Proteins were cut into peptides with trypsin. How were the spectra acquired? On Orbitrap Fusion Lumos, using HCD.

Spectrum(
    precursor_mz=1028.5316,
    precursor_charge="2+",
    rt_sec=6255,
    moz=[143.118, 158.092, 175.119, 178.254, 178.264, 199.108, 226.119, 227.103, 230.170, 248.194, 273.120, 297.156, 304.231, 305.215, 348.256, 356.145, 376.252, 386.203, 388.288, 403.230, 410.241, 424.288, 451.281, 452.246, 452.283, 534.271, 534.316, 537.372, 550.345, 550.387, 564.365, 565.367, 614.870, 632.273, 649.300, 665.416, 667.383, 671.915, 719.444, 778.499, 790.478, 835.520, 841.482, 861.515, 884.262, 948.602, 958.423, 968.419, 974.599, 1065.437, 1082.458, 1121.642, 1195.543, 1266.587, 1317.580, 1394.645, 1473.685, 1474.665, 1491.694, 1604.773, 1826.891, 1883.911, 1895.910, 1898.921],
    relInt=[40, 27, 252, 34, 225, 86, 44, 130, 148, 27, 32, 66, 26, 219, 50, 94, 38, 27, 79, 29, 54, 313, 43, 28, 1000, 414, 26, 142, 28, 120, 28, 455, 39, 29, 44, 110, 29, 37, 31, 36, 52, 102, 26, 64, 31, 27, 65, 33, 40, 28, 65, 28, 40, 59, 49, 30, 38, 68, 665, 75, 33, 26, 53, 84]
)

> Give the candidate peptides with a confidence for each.
[+304.2071]-FIPGAALNSMTDMLDR
Confidence: 0.99

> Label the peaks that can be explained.
175.119 → y1
403.230 → y3
534.271 → y4
649.300 → y5
968.419 → y8
1082.458 → y9
1195.543 → y10
1266.587 → y11
1394.645 → y13
1491.694 → y14
1604.773 → y15
452.283 → b1
565.367 → b2
719.444 → b4
790.478 → b5
861.515 → b6
974.599 → b7
158.092 → y1-NH3
273.120 → y2-NH3
386.203 → y3-NH3
632.273 → y5-NH3
1065.437 → y9-NH3
1473.685 → y14-H2O
1474.665 → y14-NH3
424.288 → a1
537.372 → a2
226.119 → int PGA
297.156 → int PGAA
410.241 → int PGAAL
305.215 → tag ion

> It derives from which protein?
Isoleucine--tRNA ligase, mitochondrial (Iars2, Q8BIJ6), residues 501 to 516.

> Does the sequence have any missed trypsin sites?
It has none.

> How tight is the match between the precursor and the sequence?
The mass error is +1.6 ppm, as the calculated m/z is 1028.5300.

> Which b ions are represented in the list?
b1, b2, b4, b5, b6 and b7.